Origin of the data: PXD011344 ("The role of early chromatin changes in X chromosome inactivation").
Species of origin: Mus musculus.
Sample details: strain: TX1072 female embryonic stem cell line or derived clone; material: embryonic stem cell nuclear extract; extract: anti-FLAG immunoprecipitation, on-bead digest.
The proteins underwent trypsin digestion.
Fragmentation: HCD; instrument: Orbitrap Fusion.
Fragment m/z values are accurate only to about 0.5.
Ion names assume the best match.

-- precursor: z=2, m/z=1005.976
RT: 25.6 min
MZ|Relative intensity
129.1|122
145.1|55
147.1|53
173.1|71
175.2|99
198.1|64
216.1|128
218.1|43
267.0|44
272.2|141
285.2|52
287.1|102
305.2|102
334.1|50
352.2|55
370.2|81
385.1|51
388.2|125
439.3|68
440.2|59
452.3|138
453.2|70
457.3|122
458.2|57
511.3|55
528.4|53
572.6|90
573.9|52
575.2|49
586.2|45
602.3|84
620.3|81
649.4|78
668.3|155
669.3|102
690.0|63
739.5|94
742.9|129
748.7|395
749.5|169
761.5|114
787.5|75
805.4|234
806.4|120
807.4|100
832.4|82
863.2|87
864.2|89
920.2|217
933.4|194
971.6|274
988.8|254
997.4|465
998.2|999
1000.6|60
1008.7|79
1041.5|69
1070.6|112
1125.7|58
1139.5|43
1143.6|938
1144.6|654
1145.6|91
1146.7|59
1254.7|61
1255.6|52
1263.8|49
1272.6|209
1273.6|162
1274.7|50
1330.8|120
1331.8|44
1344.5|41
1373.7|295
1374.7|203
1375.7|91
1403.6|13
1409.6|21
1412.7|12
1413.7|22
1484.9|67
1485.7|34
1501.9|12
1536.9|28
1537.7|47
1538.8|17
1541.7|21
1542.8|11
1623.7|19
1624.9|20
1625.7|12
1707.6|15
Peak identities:
- 129.1: y1-H2O
- 145.1: a2
- 147.1: y1
- 173.1: b2
- 218.1: y2
- 287.1: b3
- 305.2: y3
- 370.2: b4-H2O
- 388.2: b4
- 452.3: y4
- 457.3: b5-H2O
- 572.6: y10^2
- 620.3: b6-H2O
- 668.3: y6
- 787.5: y7-H2O
- 805.4: y7
- 806.4: y7 13C
- 863.2: y15^2
- 920.2: y16^2
- 933.4: y8
- 997.4: parent-H2O^2
- 1125.7: y10-H2O
- 1143.6: y10
- 1144.6: y10 13C
- 1254.7: y11-H2O
- 1272.6: y11
- 1273.6: y11 13C
- 1373.7: y12
- 1374.7: y12 13C
- 1412.7: b13-H2O
- 1413.7: b13-NH3
- 1536.9: y13
- 1541.7: b14-H2O
- 1623.7: y14
- 1624.9: y14 13C
Best match: TANTSYTEPIQHSEFSAK
Chance of being right: 99%
Chemical formula: C87H131N23O32 | Source protein: Retroelement silencing factor 1 (Resf1, Q5DTW7) | Protein positions: 423-440 | Protein's organism: Mus musculus | Order not fixed by the main ion series: T1-A2, P9-I10, S13-E14